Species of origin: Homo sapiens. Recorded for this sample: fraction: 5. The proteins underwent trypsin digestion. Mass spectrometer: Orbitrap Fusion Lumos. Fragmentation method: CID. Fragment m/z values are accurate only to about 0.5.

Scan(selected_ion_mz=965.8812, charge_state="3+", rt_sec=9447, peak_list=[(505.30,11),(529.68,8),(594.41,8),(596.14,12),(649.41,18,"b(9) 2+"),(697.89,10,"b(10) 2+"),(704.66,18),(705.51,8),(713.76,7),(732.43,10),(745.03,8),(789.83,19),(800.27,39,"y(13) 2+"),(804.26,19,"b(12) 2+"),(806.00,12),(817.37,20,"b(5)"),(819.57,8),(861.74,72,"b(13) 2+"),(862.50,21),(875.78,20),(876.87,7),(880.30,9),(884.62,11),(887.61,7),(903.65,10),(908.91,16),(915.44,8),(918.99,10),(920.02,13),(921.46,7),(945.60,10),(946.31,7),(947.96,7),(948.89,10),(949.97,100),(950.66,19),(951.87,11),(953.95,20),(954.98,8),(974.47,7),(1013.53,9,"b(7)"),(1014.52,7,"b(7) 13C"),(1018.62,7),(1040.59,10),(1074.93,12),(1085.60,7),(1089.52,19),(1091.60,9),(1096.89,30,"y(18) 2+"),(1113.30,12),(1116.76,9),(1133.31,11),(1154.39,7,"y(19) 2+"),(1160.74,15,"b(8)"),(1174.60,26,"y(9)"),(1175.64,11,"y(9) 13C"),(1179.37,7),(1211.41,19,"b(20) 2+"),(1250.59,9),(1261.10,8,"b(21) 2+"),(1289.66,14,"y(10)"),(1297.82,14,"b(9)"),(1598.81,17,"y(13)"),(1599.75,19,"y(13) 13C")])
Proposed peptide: [+229.1629]-LVFDIPVFHPLVDPTSGELDVK[+229.1629] 99%
Mods: a TMT 6/10/11-plex tag on the N-terminus and a TMT 6/10/11-plex tag on K22
Elemental formula: C131[13C]8H217N27[15N]2O37
Precursor error: +0.6 ppm
Share of listed intensity explained: 39%
Cleavages seen: 11 of 21
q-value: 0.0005
From protein: AKT-interacting protein (AKTIP, Q9H8T0)
Protein positions: 140-161
Observed mass: 2894.622 Da
Stretches of unproven order: L1-F3, P6-V7, L11-V12, P14-D20